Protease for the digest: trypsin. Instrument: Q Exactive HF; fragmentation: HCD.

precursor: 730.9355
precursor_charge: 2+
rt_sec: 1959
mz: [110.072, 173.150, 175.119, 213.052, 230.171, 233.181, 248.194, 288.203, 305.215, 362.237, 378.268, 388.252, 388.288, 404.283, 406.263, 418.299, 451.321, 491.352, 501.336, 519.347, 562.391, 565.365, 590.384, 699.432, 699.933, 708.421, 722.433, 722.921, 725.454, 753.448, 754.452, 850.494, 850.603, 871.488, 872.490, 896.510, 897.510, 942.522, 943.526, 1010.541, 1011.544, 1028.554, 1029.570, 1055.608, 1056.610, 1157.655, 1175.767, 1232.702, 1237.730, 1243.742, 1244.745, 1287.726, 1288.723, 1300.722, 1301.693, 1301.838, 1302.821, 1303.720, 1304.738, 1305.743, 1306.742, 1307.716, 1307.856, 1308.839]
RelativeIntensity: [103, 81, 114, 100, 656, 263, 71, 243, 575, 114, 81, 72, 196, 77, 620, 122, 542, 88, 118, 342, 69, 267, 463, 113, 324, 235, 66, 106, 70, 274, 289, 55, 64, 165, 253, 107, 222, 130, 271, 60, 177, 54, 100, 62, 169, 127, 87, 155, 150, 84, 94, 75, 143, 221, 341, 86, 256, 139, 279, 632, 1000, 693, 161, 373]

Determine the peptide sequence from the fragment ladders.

Charge 2+ and m/z 730.9355 put the neutral mass of the precursor at 1459.856 Da.

y ladder from the C-terminus, baseline water + proton = 19.018:
y1 451.321: +432.303 = K(+304.21)
y2 565.365: +114.044 = N
y3 708.421: +143.056 = E(+14.02)
y4 871.488: +163.067 = Y
y5 942.522: +71.034 = A
y6 1055.608: +113.086 = L/I
Subtracting the last y ion from MH+: 405.26 = T with the terminal +304.21

b fragments, read from the N-terminus, starting with one proton (1.007):
b1 406.263: +405.256 = T with the terminal +304.21
b2 519.347: +113.084 = L/I
b3 590.384: +71.037 = A
b4 753.448: +163.064 = Y
b5 896.510: +143.062 = E(+14.02)
b6 1010.541: +114.031 = N
(MH+ - H2O) less the final b ion: 432.31 = K(+304.21)

Spectrum assigned to (+304.21)-TIAYE(+14.02)NK(+304.21) (calc. 1459.853 Da). Caveat: nothing in these steps tells L from I.

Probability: 90%
Peak assignments: 406.263 -> b1, 305.215 -> cleaved tag, 451.321 -> y1, 590.384 -> b3, 519.347 -> b2, 753.448 -> b4, 565.365 -> y2, 708.421 -> y3, 871.488 -> y4, 942.522 -> y5, 501.336 -> b2-18, 896.510 -> b5, 491.352 -> a2, 378.268 -> a1, 725.454 -> a4, 562.391 -> a3, 1055.608 -> y6, 1010.541 -> b6